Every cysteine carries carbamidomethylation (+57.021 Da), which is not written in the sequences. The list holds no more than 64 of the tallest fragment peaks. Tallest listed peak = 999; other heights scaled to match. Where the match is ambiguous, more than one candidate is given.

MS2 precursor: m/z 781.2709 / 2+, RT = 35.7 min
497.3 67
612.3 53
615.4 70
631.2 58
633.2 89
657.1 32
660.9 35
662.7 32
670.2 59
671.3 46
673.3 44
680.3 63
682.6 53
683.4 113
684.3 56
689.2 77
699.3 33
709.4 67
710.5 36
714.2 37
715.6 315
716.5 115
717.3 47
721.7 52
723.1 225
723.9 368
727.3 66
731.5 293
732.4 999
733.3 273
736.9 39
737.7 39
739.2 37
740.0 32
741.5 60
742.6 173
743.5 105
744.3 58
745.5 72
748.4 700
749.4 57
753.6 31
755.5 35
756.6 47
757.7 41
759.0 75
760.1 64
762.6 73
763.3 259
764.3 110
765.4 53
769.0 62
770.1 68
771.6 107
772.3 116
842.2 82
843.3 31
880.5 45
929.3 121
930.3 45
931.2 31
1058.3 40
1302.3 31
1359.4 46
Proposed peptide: AMGDEESGDSDGS[+79.9663]PK
Posterior probability: 0.75
Lower-ranked matches: AMGDEESGDS[+79.9663]DGSPK 0.25
From protein: Disks large-associated protein 3 (Dlgap3, Q6PFD5); Residues: 398-412; Taxon: Mus musculus; Neutral mass: 1560.527 Da
Marked peaks under the best match: 633.2 (b6), 670.2 (y6), 732.4 (prec-H3PO4^2), 772.3 (prec-H2O^2), 842.2 (y8), 843.3 (y8 13C), 929.3 (y9), 930.3 (y9 13C), 1058.3 (y10), 1302.3 (y12), 1359.4 (y13)

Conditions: Material from Mus musculus was analysed. Recorded for this sample: material: hippocampus; time: 9 months of age; extract: TiO2-enriched phosphopeptides. Peptides were produced with trypsin as the protease. Recorded with CID fragmentation (instrument: LTQ Orbitrap Elite). Low-resolution MS/MS; allow 0.5 m/z on fragment masses.